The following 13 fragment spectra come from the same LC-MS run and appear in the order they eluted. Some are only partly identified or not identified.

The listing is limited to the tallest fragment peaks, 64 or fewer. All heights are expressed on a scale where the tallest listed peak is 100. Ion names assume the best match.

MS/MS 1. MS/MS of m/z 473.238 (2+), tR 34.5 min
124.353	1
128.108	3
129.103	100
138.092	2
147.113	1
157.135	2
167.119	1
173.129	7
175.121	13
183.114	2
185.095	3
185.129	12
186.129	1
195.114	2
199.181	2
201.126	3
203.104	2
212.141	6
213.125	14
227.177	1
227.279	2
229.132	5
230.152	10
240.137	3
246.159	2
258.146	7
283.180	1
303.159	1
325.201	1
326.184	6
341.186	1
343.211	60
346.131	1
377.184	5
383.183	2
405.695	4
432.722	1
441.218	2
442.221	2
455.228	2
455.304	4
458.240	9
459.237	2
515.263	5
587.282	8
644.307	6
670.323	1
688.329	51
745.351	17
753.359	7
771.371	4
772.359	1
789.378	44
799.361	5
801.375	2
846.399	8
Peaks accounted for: y(1) +R (175.121), y(2) +A (246.159), y(3) +P (343.211), y(4) +D (458.240), y(5) +E (587.282), y(6) +T (688.329), y(7) +T (789.378), b(2) +(+57.02)-VT (258.146), y(2)-NH3 (229.132), y(3)-H2O (325.201), y(3)-NH3 (326.184), y(6)-H2O (670.323), y(7)-H2O (771.371), y(7)-NH3 (772.359), b(2)-H2O (240.137), b(3)-H2O (341.186), a(1) (129.103), a(2) (230.152), internal TT-H2O (185.095), internal TT (203.104)
Rank 1: (+57.02)-VTTEDPAR
Estimated probability: 0.75
Neutral mass: 944.461 Da

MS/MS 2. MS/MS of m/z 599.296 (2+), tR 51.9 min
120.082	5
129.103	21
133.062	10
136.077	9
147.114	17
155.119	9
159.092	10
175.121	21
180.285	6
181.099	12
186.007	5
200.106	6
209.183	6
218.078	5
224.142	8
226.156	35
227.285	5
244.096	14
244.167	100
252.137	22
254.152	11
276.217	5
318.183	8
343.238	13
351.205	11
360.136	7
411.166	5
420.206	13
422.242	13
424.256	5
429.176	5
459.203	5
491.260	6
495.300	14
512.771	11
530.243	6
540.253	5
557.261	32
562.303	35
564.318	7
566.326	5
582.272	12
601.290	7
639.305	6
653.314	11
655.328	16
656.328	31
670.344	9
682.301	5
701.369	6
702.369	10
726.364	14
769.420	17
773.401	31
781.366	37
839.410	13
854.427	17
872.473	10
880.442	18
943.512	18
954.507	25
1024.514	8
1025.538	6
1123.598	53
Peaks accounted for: y(1) +R (175.121), y(3) +MN (420.206), y(4) +H (557.261), y(5) +V (656.328), y(6) +L (769.420), y(8) +GQ (954.507), b(2) +DQ (244.096), b(4) +GQ (429.176), y(5)-NH3 (639.305), y(7)-NH3 (880.442), b(4)-H2O (411.166)
Rank 1: DQGQLVHMNR
Estimated probability: 0.99
Elemental formula: C48H80N18O16S | Calculated monoisotopic mass: 1196.5720 Da | Taxon: Homo sapiens | Neutral mass: 1196.577 Da

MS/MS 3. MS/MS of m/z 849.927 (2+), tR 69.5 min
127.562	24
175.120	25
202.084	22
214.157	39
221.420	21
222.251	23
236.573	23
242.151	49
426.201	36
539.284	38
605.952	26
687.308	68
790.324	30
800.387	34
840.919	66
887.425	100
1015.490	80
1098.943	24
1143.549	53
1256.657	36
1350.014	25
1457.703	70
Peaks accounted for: y(1) +R (175.120), y(6) (687.308), y(7) +I (800.387), y(8) +S (887.425), y(9) +Q (1015.490), y(10) +Q (1143.549), y(13) +SNL (1457.703), b(2) +QI (242.151), b(4)-NH3 (426.201), b(5)-NH3 (539.284), a(2) (214.157), p-H2O++ (840.919), internal SN (202.084)
Rank 1: QISNLQQSISD(-18.01)AEQR
Estimated probability: 0.60
Competing matches: QISNLQQSIS(-18.01)DAEQR 0.15; QISNLQQSISDAE(-18.01)QR 0.10
Taxon: Homo sapiens | Neutral mass: 1697.839 Da

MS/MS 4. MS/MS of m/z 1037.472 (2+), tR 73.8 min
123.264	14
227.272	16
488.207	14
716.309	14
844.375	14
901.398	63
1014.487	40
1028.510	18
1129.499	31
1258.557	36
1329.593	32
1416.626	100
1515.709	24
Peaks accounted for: y(3) +H(+15.99)C(+57.02)R (488.207), y(5) +DL (716.309), y(7) +GA (844.375), y(8) +G (901.398), y(9) +L (1014.487), y(10) +D (1129.499), y(11) +E (1258.557), y(12) +A (1329.593), y(13) +S (1416.626), y(14) +V (1515.709)
Rank 1: AATGEEVSAEDLGGADLH(+15.99)C(+57.02)R
Estimated probability: 0.75
Neutral mass: 2072.929 Da

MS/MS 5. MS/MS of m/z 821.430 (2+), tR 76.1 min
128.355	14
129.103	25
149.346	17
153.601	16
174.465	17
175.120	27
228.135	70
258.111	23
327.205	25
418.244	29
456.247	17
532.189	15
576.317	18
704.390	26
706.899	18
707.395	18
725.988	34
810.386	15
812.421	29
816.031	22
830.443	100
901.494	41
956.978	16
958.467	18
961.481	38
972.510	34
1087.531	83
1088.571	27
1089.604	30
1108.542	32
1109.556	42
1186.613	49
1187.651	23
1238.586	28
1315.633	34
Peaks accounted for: y(1) +R (175.120), y(7) (830.443), y(9) +AA (972.510), y(10) +D (1087.531), y(11) +V (1186.613), b(2) +LN (228.135), b(3) +V (327.205), b(4) +E (456.247), b(8) (812.421), b(11)-NH3 (1108.542), internal DAA (258.111)
Rank 1: LNVEVDAAP(+15.99)TVDLNR
Estimated probability: 0.30
Neutral mass: 1640.845 Da

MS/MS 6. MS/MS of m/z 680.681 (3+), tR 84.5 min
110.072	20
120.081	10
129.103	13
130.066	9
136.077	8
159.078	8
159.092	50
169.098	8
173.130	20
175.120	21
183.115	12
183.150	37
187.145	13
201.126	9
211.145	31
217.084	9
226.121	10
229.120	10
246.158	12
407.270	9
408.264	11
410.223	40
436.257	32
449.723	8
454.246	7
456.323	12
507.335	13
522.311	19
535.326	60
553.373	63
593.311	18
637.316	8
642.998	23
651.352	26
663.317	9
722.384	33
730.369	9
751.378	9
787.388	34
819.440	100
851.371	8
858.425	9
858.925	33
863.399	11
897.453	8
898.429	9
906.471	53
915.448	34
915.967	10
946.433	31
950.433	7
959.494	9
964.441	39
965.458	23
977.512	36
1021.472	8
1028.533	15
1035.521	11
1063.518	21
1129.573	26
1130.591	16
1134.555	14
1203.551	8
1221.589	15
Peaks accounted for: y(1) +R (175.120), y(4) +FVT (522.311), y(5) +E (651.352), y(6) +A (722.384), y(7) +P (819.440), y(7)++ (410.223), y(8) +S (906.471), y(9) +A (977.512), b(2) +ID (229.120), b(7) (863.399), b(8) +T (964.441), b(9) +V (1063.518), b(10) +A (1134.555), b(11) +S (1221.589), y(9)-H2O (959.494), y(16)-H2O++ (897.453), b(8)-H2O (946.433), b(11)-H2O (1203.551), a(2) (201.126), a(9) (1035.521), imm(F) (120.081)
Rank 1: IDSQ(+0.98)RDFTVASPAEFVTR
Estimated probability: 0.90
Elemental formula: C89H138N24O31 | Calculated monoisotopic mass: 2038.9960 Da | Taxon: Homo sapiens | Neutral mass: 2039.021 Da

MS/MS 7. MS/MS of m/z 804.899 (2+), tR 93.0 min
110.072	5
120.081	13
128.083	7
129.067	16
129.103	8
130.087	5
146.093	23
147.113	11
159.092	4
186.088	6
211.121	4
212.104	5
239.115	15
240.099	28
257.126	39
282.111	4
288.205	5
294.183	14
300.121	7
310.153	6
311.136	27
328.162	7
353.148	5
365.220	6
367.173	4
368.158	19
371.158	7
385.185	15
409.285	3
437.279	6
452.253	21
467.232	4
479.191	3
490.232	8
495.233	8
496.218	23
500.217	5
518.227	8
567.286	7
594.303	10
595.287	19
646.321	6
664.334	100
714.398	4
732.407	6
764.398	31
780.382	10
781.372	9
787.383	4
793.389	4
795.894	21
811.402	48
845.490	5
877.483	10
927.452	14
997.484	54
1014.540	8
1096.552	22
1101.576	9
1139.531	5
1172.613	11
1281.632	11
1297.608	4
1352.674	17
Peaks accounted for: y(1) +K (147.113), y(2) +F (294.183), y(3) +A (365.220), y(4) +S (452.253), y(5) +D (567.286), y(6) +P (664.334), y(7) +F (811.402), y(8) +W (997.484), y(9) +V (1096.552), y(11) +GQ (1281.632), y(12) +A (1352.674), b(2) +QQ (257.126), b(3) +A (328.162), b(4) +G (385.185), y(1)-H2O (129.103), y(1)-NH3 (130.087), y(6)-H2O (646.321), y(7)-H2O (793.389), b(2)-H2O (239.115), b(2)-NH3 (240.099), b(3)-H2O (310.153), b(3)-NH3 (311.136), b(4)-H2O (367.173), b(4)-NH3 (368.158), b(5)-H2O (495.233), b(5)-NH3 (496.218), b(6)-H2O (594.303), b(6)-NH3 (595.287), b(7)-H2O (780.382), b(7)-NH3 (781.372), b(8)-H2O (927.452), b(10)-H2O (1139.531), b(12)-H2O (1297.608), p-H2O++ (795.894), internal AG (129.067), internal GQ (186.088), internal PDS-H2O (282.111), internal PDS (300.121), internal PDSA (371.158), internal PDSAF (518.227), imm(F) (120.081), imm(W) (159.092)
Rank 1: QQAGQVWFPDSAFK
Estimated probability: 0.99
Elemental formula: C75H105N19O21 | Calculated monoisotopic mass: 1607.7732 Da | Taxon: Homo sapiens | Neutral mass: 1607.783 Da

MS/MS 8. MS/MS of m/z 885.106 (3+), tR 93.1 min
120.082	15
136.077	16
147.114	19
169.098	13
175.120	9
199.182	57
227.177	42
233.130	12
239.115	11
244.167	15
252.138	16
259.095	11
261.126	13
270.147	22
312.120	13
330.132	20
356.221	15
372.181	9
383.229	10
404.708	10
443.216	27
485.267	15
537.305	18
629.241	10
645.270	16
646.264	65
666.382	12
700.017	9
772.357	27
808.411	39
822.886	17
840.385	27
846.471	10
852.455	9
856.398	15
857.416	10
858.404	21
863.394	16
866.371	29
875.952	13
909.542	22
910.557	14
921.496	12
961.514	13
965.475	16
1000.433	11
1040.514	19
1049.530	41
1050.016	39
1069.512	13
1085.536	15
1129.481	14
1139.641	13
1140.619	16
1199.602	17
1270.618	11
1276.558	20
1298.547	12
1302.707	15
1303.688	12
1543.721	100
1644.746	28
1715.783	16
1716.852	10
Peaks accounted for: y(1) +K (147.114), y(7) (863.394), y(8) +H (1000.433), y(9) +E (1129.481), y(10) +F (1276.558), y(13) +PAV (1543.721), y(13)++ (772.357), y(14) +T (1644.746), y(14)++ (822.886), y(15) +A (1715.783), y(15)++ (858.404), y(17)++ +TI (965.475), y(19)++ +PA (1049.530), y(23)++ (1270.618), b(2) +II (227.177), b(3) +E (356.221), b(4) +E (485.267), y(19)-H2O++ (1040.514), a(2) (199.182), internal PAT-H2O (252.138), internal PAT (270.147), internal EEA-H2O (312.120), internal EEA (330.132), internal IEE (372.181), internal PATI (383.229), internal IEEA (443.216), imm(F) (120.082)
Rank 1: IIEEAPATIATPAVFEHM(+15.99)E(-18.01)QC(+57.02)AVK
Estimated probability: 0.80
Neutral mass: 2652.296 Da

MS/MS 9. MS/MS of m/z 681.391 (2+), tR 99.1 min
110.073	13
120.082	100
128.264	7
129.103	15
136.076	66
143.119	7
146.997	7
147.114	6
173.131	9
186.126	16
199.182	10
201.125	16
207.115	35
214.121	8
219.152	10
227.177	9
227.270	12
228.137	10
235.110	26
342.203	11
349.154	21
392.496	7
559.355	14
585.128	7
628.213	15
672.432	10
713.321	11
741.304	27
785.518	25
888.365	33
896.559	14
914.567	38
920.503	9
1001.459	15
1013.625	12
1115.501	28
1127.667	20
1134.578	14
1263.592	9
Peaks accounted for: y(1) +K (147.114), y(5) (559.355), y(6) +I (672.432), y(7) +L (785.518), y(8) +E (914.567), y(9) +V (1013.625), y(10) +N (1127.667), b(2) +YA (235.110), b(3) +N (349.154), y(1)-H2O (129.103), y(2)-NH3 (201.125), y(8)-H2O (896.559), a(2) (207.115), internal NV-CO (186.126), internal LI-CO (199.182), internal NV (214.121), internal LI (227.177), internal VEL (342.203), imm(Y) (136.076)
Rank 1: YANVELILDIAK
Estimated probability: 0.99
Elemental formula: C63H104N14O19 | Calculated monoisotopic mass: 1360.7602 Da | Taxon: Homo sapiens | Neutral mass: 1360.767 Da

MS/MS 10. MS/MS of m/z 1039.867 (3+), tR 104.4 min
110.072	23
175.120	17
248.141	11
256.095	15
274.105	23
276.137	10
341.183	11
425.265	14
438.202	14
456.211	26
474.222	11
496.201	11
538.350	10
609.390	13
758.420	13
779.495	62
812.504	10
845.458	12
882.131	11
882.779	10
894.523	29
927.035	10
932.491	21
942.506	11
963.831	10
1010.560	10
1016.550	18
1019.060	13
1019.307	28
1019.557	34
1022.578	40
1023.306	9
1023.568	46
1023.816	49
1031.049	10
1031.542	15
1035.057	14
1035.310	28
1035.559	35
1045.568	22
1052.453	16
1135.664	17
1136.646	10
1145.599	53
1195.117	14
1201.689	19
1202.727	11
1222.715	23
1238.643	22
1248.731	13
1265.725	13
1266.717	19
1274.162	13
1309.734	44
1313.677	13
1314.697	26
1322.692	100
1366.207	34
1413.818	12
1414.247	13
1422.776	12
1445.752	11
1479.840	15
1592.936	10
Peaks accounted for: y(1) +R (175.120), y(3) +HI (425.265), y(4) +L (538.350), y(5) +A (609.390), y(7) +GL (779.495), y(8) +D (894.523), y(9) +Q (1022.578), y(10) +L (1135.664), y(12) +SS (1309.734), y(14) +GI (1479.840), y(15) +L (1592.936), y(22)++ (1145.599), y(24)++ +SV (1238.643), y(25)++ +A (1274.162), y(26)++ +P (1322.692), y(27)++ +S (1366.207), b(3) +EGS (274.105), b(5) +LS (474.222), y(26)-H2O++ (1313.677), y(28)-NH3++ (1414.247), b(3)-H2O (256.095), b(5)-H2O (456.211), imm(H) (110.072)
Rank 1: EGSLSPASVGSDTLSDLGISSLQDGLALHIR and a sodium ion in place of a proton (+21.982 Da), position not fixed by the fragments
Estimated probability: 0.90
Taxon: Homo sapiens | Neutral mass: 3116.579 Da

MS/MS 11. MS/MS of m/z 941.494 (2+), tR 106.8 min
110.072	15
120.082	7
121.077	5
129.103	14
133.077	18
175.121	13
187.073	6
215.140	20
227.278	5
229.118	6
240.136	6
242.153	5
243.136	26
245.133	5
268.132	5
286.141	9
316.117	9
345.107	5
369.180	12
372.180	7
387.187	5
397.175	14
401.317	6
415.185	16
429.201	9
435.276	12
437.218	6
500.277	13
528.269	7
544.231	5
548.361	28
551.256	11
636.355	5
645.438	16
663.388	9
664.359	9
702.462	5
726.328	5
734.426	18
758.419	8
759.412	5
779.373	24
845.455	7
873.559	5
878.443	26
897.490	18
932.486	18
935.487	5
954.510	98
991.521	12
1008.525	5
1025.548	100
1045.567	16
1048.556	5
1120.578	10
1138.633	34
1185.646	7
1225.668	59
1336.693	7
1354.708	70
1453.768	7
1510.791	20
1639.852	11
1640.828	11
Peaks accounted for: y(1) +R (175.121), y(3) +FL (435.276), y(4) +I (548.361), y(5) +D (663.388), y(6) +A (734.426), y(7) +Y (897.490), y(8) +G (954.510), y(9) +A (1025.548), y(10) +L (1138.633), y(11) +S (1225.668), y(12) +E (1354.708), y(13) +V (1453.768), y(14) +G (1510.791), y(15) +E (1639.852), b(2) +IQ(+0.98) (243.136), b(3) +E (372.180), b(4) +G (429.201), b(5) +V (528.269), y(9)-NH3 (1008.525), y(12)-H2O (1336.693), b(7)-H2O (726.328), a(2) (215.140), a(5) (500.277), p-H2O++ (932.486), internal EG (187.073), internal VE (229.118), internal LAG (242.153), internal EGV-H2O (268.132), internal EGV (286.141), internal Q(+0.98)EG (316.117), internal Q(+0.98)EGV (415.185), imm(F) (120.082)
Rank 1: IQ(+0.98)EGVESLAGYADIFLR
Estimated probability: 0.98
Elemental formula: C85H132N20O28 | Calculated monoisotopic mass: 1880.9520 Da | Taxon: Homo sapiens | Neutral mass: 1880.973 Da

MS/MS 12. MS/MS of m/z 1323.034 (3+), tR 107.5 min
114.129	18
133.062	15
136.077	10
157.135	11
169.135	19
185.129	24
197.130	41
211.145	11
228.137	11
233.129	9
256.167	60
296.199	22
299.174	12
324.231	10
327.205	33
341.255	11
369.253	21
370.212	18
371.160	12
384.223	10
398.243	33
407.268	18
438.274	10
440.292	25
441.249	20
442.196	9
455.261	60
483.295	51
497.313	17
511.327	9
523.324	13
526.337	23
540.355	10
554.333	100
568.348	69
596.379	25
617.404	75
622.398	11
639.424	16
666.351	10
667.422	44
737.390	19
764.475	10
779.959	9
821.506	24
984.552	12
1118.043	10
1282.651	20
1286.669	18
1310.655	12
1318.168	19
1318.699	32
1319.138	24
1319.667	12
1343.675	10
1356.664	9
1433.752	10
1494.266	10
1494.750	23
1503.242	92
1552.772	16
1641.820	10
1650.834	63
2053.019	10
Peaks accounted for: y(3) +IFK (407.268), y(5) +PI (617.404), y(7) +GF (821.506), y(8) +Y (984.552), y(11) +SNT (1286.669), y(12) +F (1433.752), y(17) (2053.019), y(22)++ (1282.651), y(23)++ +A (1318.168), y(27)++ (1503.242), y(28)++ +V (1552.772), y(30)++ +PV (1650.834), b(2) +AI (185.129), b(3) +A (256.167), b(4) +I (369.253), b(5) +A (440.292), b(6) +A (511.327), b(7) +G (568.348), b(8) +V (667.422), b(9) +P (764.475), y(19)-H2O++ (1118.043), y(27)-NH3++ (1494.750), y(30)-H2O++ (1641.820), a(2) (157.135), a(4) (341.255), a(7) (540.355), a(8) (639.424), internal VP-CO (169.135), internal VP (197.130), internal PI (211.145), internal AGV (228.137), internal VPV (296.199), internal AAGV (299.174), internal PII (324.231), internal AIAA (327.205), internal PGTD (371.160), internal PGTDA (442.196), imm(Y) (136.077)
Rank 1: AIAIAAGVPVVPGTDAPITSLH(+15.99)EAHEFSNTYGFPIIFK
Estimated probability: 0.30
Competing matches: AIAIAAGVPVVPGTDAPITSLHEAH(+15.99)EFSNTYGFPIIFK 0.30; AIAIAAGVPVVPGTDAP(+15.99)ITSLHEAHEFSNTYGFPIIFK 0.05
Neutral mass: 3966.080 Da

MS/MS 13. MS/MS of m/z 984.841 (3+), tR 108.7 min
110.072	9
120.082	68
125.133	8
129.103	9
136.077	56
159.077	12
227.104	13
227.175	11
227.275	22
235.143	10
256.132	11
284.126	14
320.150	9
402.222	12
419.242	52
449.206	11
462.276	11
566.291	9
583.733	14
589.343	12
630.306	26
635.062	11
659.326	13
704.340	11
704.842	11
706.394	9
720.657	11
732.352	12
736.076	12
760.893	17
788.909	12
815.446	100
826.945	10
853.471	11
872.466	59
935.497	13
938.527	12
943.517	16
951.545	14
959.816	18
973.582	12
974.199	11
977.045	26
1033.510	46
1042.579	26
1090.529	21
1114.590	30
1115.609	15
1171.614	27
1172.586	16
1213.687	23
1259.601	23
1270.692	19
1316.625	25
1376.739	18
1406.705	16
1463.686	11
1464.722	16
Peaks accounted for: y(3) +PFR (419.242), y(5) +GI (589.343), y(7) +PE(+57.02) (872.466), y(9) +GL (1042.579), y(10) +E (1171.614), y(11) +V (1270.692), b(9) (1033.510), b(11) +PE (1259.601), internal YVEG (449.206), imm(F) (120.082), imm(Y) (136.077)
Rank 1: VPYPVFESNPEFLYVEGLPE(+57.02)GIPFR
Estimated probability: 0.30
Neutral mass: 2951.501 Da

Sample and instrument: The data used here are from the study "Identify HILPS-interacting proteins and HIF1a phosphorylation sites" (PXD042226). Origin (species): Homo sapiens. Sample details: material: RNA pull-down eluate; treatment: bait: biotinylated antisense HILPS RNA (control). For digestion, trypsin was used. Acquisition details: instrument Q Exactive, fragmentation HCD.